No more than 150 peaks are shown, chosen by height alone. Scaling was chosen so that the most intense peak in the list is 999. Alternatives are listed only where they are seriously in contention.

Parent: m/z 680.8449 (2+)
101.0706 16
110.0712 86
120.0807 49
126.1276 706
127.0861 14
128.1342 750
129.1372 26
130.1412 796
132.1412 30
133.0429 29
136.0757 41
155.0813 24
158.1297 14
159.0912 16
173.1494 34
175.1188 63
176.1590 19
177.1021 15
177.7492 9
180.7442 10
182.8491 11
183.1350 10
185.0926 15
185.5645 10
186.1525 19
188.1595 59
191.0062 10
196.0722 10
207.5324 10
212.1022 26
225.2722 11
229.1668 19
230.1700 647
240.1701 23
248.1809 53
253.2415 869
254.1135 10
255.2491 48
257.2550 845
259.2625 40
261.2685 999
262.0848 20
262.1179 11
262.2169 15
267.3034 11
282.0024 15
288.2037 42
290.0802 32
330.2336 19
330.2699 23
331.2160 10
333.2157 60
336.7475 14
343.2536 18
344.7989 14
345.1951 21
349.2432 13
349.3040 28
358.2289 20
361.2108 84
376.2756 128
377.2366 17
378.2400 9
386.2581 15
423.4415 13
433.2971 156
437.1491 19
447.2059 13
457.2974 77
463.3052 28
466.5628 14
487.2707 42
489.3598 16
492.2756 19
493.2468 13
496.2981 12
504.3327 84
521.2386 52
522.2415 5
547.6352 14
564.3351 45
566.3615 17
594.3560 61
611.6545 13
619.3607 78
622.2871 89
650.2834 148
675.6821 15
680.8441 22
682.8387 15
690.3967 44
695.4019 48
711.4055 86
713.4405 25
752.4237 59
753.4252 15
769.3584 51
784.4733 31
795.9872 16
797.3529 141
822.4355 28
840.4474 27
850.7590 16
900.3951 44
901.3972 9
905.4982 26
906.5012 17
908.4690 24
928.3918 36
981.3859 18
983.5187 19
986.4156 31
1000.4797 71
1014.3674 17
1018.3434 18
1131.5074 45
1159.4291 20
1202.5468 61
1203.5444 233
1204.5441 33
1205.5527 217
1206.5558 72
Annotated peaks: 376.2756 = y1 +K(tmt); 433.2971 = y2 +G; 564.3351 = y3 +M; 711.4055 = y4 +F; 840.4474 = y5 +E; 1000.4797 = y6 +C(cam); 361.2108 = b1 +(tmt)-M; 521.2386 = b2 +C(cam); 650.2834 = b3 +E; 797.3529 = b4 +F; 928.3918 = b5 +M; 822.4355 = y5-H2O; 333.2157 = a1; 493.2468 = a2; 622.2871 = a3; 769.3584 = a4; 900.3951 = a5; 680.8441 = prec++; 120.0807 = immonium F; 133.0429 = immonium C(cam); 230.1700 = cleaved tag; 126.1276 = reporter; 128.1342 = reporter; 129.1372 = reporter; 130.1412 = reporter; 522.2415 = b2 iso1; 901.3972 = a5 iso1
Putative peptide: (tmt)-MC(cam)EFMGK(tmt) [0.99]
Molecular formula: C53[13C]8H99N11[15N]2O15S3
Error: -0.2 ppm
Matched intensity: 44%
Protein: Dienelactone hydrolase domain-containing protein (MGAL_10B081397, A0A8B6H4D2)
Order not fixed by the main ion series: none

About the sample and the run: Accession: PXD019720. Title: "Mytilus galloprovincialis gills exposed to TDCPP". Sample species: Mytilus galloprovincialis. Sample conditions: run type: fraction series; material: gills; mixed conditions: control, solvent control (acetone) and TDCPP 10 µg/L at 7 and 28 days; extract: high pH reversed-phase peptide fraction; fraction: fraction 6. For digestion, trypsin was used. MS used: LTQ Orbitrap Elite.